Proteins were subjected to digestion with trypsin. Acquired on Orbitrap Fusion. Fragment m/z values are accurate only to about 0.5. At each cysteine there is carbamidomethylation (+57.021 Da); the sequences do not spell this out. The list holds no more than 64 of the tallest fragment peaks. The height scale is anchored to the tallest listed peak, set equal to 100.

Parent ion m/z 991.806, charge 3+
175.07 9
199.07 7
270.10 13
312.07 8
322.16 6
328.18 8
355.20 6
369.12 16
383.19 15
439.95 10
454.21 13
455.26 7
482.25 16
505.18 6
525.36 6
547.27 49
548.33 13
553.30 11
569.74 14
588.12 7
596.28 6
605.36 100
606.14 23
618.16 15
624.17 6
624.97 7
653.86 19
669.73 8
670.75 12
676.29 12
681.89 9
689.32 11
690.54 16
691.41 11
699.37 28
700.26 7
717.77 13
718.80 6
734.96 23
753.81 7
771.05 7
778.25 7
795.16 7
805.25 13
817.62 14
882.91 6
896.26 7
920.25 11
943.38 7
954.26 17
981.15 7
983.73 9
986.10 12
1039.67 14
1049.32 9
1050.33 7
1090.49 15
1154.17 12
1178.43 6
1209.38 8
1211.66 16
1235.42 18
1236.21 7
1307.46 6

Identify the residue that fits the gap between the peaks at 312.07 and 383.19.
The match is alanine (A): gap 71.12, residue mass 71.04.

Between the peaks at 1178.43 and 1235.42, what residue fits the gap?
The observed gap, 56.99, agrees with the residue mass of glycine (G), 57.02.

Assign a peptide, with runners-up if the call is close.
LPTAVANQTAGNAMGAAGAAGEEDEEPKFR (near certain, 99%)

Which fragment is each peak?
y1 +R 175.07; y2 +F 322.16; y4 +PK 547.27; y5 +E 676.29; y6 +E 805.25; y7 +D 920.25; y8 +E 1049.32; y9 +E 1178.43; y10 +G 1235.42; y10++ 618.16; y11++ +A 653.86; y12++ +A 689.32; y13++ +G 717.77; y16++ +GAA 817.62; y17++ +M 882.91; y20+++ +GNA 669.73; y21++ +A 1039.67; y22++ +T 1090.49; y23++ +Q 1154.17; b3 +LPT 312.07; b4 +A 383.19; b5 +V 482.25; b6 +A 553.30; b12++ 569.74; b13++ +A 605.36; b14++ +M 670.75; b15++ +G 699.37; b16++ +A 734.96; b8-NH3 778.25; a4 355.20; a5 454.21; precursor-H2O+++ 986.10; y4 13C 548.33; y8 13C 1050.33